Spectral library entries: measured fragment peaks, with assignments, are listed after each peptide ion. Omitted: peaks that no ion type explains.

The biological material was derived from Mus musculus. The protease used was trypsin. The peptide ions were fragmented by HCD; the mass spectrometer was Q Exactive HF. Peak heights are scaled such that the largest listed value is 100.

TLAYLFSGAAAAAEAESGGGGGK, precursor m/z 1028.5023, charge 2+
<peaks>
  [187.144:22.65] = a2
  [197.128:4.86] = b2-H2O
  [207.113:8.56] = int AY-CO
  [215.139:36.46] = b2
  [235.107:14.18] = int AY
  [261.158:4.93] = y3
  [268.165:7.97] = b3-H2O
  [277.154:7.33] = int YL
  [286.176:66.05] = b3
  [318.178:7.35] = y4
  [348.190:19.15] = int LAY
  [375.202:7.40] = y5
  [421.244:17.81] = a4
  [431.228:23.98] = b4-H2O
  [432.222:21.39] = y6
  [449.240:26.47] = b4
  [519.251:42.75] = y7
  [534.329:9.06] = a5
  [544.312:20.11] = b5-H2O
  [562.324:8.00] = b5
  [648.292:22.15] = y8
  [691.379:12.06] = b6-H2O
  [709.391:5.64] = b6
  [719.331:37.45] = y9
  [830.366:6.30] = y10-H2O
  [848.371:29.50] = y10
  [906.469:7.60] = b9-H2O
  [919.411:48.05] = y11
  [924.473:5.92] = b9
  [977.506:7.27] = b10-H2O
  [990.447:60.29] = y12
  [1061.483:69.26] = y13
  [1132.522:67.79] = y14
  [1203.552:26.52] = y15
  [1260.580:77.61] = y16
  [1329.610:7.37] = y17-H2O
  [1347.613:100.00] = y17
  [1476.670:7.11] = y18-H2O
  [1494.680:94.81] = y18
  [1607.771:30.20] = y19
</peaks>
Estimated confidence: secure, 99%

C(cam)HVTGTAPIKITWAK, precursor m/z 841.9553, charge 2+
<peaks>
  [129.103:41.75] = y1-H2O
  [130.086:5.68] = y1-NH3
  [147.113:9.38] = y1
  [218.149:7.13] = y2
  [298.097:100.00] = b2
  [339.239:7.81] = int PIK
  [397.166:69.26] = b3
  [404.229:6.95] = y3
  [480.198:7.17] = b4-H2O
  [498.210:10.45] = b4
  [505.277:17.42] = y4
  [618.362:6.52] = y5
  [638.264:5.60] = b6-H2O
  [656.286:7.20] = b6
  [709.301:10.48] = b7-H2O
  [727.321:14.19] = b7
  [746.452:7.51] = y6
  [824.385:15.79] = b8
  [832.953:15.09] = prec-H2O^2+
  [937.448:10.67] = b9
  [956.598:25.59] = y8
  [1027.621:9.43] = y9
  [1160.608:5.37] = b11-H2O
  [1185.698:24.41] = y11
  [1286.751:63.60] = y12
  [1385.818:30.01] = y13
</peaks>
Estimated confidence: secure, 99%

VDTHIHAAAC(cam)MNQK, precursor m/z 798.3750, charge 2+
<peaks>
  [110.071:17.20] = imm H
  [129.102:29.22] = y1-H2O
  [130.086:8.64] = y1-NH3
  [147.112:9.91] = y1
  [223.155:6.32] = int HI-CO
  [239.113:19.36] = int TH
  [251.150:6.98] = int HI
  [258.145:16.82] = y2-NH3
  [275.170:11.27] = y2
  [352.197:11.81] = int THI
  [425.214:30.47] = a4
  [453.207:54.05] = b4
  [538.295:24.40] = a5
  [566.294:51.66] = b5
  [640.807:8.51] = y11^2+
  [661.292:9.22] = b12^2+
  [680.282:8.76] = y5
  [691.323:30.59] = y12^2+
  [703.351:27.61] = b6
  [751.319:16.20] = y6
  [774.383:17.03] = b7
  [789.364:12.71] = prec-H2O^2+
  [789.863:22.61] = prec-NH3^2+
  [822.360:23.16] = y7
  [845.430:13.87] = b8
  [893.393:42.24] = y8
  [916.457:14.53] = b9
  [1013.431:17.26] = y9-NH3
  [1030.454:100.00] = y9
  [1143.530:25.90] = y10
</peaks>
Estimated confidence: secure, 99%

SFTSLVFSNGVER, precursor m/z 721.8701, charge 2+
<peaks>
  [120.081:13.79] = imm F
  [171.076:7.19] = int TS-H2O
  [173.129:4.56] = int SL-CO
  [175.119:16.80] = y1
  [185.165:9.68] = int LV-CO
  [189.088:3.28] = int TS
  [201.123:6.92] = int SL
  [207.113:46.46] = a2
  [213.159:7.29] = int LV
  [235.107:24.98] = b2
  [249.123:4.02] = int FT
  [284.160:12.08] = int TSL-H2O
  [300.191:2.59] = int SLV
  [302.170:5.85] = int TSL
  [304.164:3.41] = y2
  [318.144:10.43] = b3-H2O
  [336.155:10.17] = b3
  [405.174:15.36] = b4-H2O
  [423.189:3.13] = b4
  [460.255:6.30] = y4
  [518.261:11.24] = b5-H2O
  [536.269:4.28] = b5
  [574.293:12.05] = y5
  [617.330:5.62] = b6-H2O
  [661.325:35.91] = y6
  [790.385:3.04] = y7-H2O
  [791.371:6.20] = y7-NH3
  [808.394:100.00] = y7
  [890.436:3.06] = y8-NH3
  [907.462:83.40] = y8
  [1020.547:18.24] = y9
  [1107.575:24.48] = y10
  [1208.625:16.76] = y11
</peaks>
Estimated confidence: secure, 99%

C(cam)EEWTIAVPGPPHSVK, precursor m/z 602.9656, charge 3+
<peaks>
  [127.086:3.21] = int PG-CO
  [129.102:9.87] = y1-H2O
  [147.113:5.15] = y1
  [155.081:8.86] = int PG
  [159.091:2.85] = imm W
  [187.144:4.31] = int TI-CO
  [215.139:7.92] = int TI
  [262.086:2.72] = a2
  [290.079:7.41] = b2
  [332.692:13.46] = y6^2+
  [361.202:2.65] = y7^2+
  [409.729:43.63] = y8^2+
  [419.122:14.43] = b3
  [470.275:3.42] = y4
  [472.257:2.83] = int WTIA
  [486.246:4.78] = int PGPPH
  [567.325:10.17] = y5
  [573.278:3.16] = int PGPPHS
  [646.367:3.07] = y6-H2O
  [664.378:30.79] = y6
  [688.238:15.73] = b5-H2O
  [703.391:2.79] = y7-H2O
  [706.248:13.43] = b5
  [721.397:24.49] = y7
  [800.438:6.78] = y8-H2O
  [801.316:9.57] = b6-H2O
  [818.451:100.00] = y8
  [862.375:3.52] = a7
  [872.355:9.05] = b7-H2O
  [890.364:6.84] = b7
  [988.559:3.27] = y10
</peaks>
Estimated confidence: secure, 99%